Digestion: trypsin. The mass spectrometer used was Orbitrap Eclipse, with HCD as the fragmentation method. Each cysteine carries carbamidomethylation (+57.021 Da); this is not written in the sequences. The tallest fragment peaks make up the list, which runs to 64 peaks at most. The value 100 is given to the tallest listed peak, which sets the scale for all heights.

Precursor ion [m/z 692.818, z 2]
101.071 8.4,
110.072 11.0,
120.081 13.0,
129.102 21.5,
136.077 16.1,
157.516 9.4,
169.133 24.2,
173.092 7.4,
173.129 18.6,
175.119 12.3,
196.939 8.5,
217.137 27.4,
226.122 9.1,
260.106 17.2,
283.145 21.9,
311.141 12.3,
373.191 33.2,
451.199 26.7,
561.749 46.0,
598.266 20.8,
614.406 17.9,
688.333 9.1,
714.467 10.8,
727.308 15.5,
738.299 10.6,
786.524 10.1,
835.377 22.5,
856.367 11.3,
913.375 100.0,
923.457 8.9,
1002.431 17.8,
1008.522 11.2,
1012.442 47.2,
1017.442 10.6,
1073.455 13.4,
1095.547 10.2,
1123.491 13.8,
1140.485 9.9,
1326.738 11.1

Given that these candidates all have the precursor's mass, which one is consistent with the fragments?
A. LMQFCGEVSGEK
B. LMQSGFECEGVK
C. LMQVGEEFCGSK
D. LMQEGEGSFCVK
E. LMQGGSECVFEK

The peptide is LMQVGEEFCGSK (C). The counts of b and y ions that match are 3 for A, 3 for B, 6 for C, 3 for D and 3 for E.

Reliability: 99%
What each peak is: 101.07 (Q immonium); 120.08 (F immonium); 129.10 (y1-H2O); 217.14 (a2); 260.11 (int. MQ); 373.19 (b3); 451.20 (y4); 561.75 (y10-H2O^2); 598.27 (y5); 727.31 (y6); 913.38 (y8); 1012.44 (y9)